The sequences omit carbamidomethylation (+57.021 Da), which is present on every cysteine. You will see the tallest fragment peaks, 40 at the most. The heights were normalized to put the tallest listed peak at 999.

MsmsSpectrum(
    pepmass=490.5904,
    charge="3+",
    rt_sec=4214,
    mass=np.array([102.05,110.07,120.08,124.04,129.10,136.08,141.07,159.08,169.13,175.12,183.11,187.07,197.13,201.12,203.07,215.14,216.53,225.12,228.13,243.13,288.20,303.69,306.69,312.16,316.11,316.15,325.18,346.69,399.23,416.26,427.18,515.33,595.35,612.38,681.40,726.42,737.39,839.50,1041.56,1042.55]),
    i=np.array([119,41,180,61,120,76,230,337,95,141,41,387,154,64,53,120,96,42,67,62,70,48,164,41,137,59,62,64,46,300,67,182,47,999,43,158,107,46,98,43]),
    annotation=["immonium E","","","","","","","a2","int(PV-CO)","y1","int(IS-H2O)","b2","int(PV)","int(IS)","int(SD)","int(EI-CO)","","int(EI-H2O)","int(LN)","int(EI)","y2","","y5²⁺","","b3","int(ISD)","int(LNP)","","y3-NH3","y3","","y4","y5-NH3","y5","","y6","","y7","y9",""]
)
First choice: GEEISDLNPVQLR
Match confidence: 99%
Modified residues: none; Theoretical neutral mass: 1468.7522 Da; Error: -1.9 ppm; Bonds covered: 10 of 12; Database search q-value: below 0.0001; Neutral mass: 1468.749 Da

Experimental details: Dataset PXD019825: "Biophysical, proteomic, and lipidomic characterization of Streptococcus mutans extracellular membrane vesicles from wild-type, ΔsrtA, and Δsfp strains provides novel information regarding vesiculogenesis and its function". Taxonomy: Streptococcus mutans serotype C. Conditions of this sample: material: cytoplasmic membrane; medium: Terleckyj defined medium; genotype: wild type. Proteolysis was carried out with trypsin. MS instrument: Q Exactive HF.